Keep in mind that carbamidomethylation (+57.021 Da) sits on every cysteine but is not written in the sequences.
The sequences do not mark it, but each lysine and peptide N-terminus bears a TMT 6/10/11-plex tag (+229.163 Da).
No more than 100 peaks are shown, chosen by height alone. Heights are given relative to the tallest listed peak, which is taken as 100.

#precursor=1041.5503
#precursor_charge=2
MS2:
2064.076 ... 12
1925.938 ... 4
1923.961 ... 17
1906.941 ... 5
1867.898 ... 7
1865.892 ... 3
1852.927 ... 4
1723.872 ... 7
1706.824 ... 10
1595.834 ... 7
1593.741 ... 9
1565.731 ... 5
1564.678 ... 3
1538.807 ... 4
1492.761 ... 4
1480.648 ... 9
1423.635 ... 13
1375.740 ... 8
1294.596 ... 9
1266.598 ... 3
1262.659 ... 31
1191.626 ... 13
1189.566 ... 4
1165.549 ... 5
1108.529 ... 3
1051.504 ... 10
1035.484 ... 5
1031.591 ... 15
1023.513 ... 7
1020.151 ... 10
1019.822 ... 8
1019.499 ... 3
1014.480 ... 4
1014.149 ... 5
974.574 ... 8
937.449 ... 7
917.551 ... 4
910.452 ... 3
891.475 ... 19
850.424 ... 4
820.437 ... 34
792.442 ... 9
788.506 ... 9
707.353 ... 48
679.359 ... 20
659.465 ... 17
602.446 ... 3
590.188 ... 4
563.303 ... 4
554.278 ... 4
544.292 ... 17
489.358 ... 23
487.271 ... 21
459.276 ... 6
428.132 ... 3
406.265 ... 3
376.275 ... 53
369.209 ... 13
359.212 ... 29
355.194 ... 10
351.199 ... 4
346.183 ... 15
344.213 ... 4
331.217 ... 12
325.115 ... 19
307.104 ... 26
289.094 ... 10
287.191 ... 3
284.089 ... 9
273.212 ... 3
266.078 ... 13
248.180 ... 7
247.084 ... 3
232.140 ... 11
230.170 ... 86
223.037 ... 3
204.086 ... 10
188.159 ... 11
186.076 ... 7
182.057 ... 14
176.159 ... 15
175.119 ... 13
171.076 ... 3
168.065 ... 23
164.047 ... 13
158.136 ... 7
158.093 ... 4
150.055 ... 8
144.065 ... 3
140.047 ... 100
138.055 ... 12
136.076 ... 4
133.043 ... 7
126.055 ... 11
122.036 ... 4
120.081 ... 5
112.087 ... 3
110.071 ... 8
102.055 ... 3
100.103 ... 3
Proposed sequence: EQGYIACGGEEGLLK
P(correct): 99%
Other contenders: none found
PTMs: only the fixed ones | Chemical formula: C85[13C]8H150N20[15N]2O29S | Calculated mass: 2081.0869 Da | Error: -0.4 ppm | Share of listed intensity explained: 52% | Protein match: WD repeat-containing protein 35 (NEMVEDRAFT_v1g200609, A7RQI9) | Residues: 25-39 | Precursor neutral mass: 2081.086 Da | Residues the ladder does not order: none
Fragment assignments:
| m/z | ion |
|---|---|
| 102.055 | E immonium |
| 133.043 | C(cam) immonium |
| 136.076 | Y immonium |
| 230.170 | intact tag |
| 289.094 | internal-ACG |
| 331.217 | a1 |
| 359.212 | b1 |
| 376.275 | y1 |
| 459.276 | a2 |
| 487.271 | b2 |
| 489.358 | y2 |
| 544.292 | b3 |
| 602.446 | y3 |
| 659.465 | y4 |
| 679.359 | a4 |
| 707.353 | b4 |
| 788.506 | y5 |
| 792.442 | a5 |
| 820.437 | b5 |
| 891.475 | b6 |
| 917.551 | y6 |
| 974.574 | y7 |
| 1023.513 | a7 |
| 1031.591 | y8 |
| 1051.504 | b7 |
| 1108.529 | b8 |
| 1165.549 | b9 |
| 1191.626 | y9 |
| 1262.659 | y10 |
| 1266.598 | a10 |
| 1294.596 | b10 |
| 1375.740 | y11 |
| 1423.635 | b11 |
| 1480.648 | b12 |
| 1538.807 | y12 |
| 1593.741 | b13 |
| 1595.834 | y13 |
| 1706.824 | b14 |
| 1723.872 | y14 |

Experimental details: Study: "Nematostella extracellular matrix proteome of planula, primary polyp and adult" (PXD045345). Biological source: Nematostella vectensis. Recorded for this sample: material: decellularized mesoglea (extracellular matrix). Proteins were subjected to digestion with trypsin. Mass spectrometer: Q Exactive.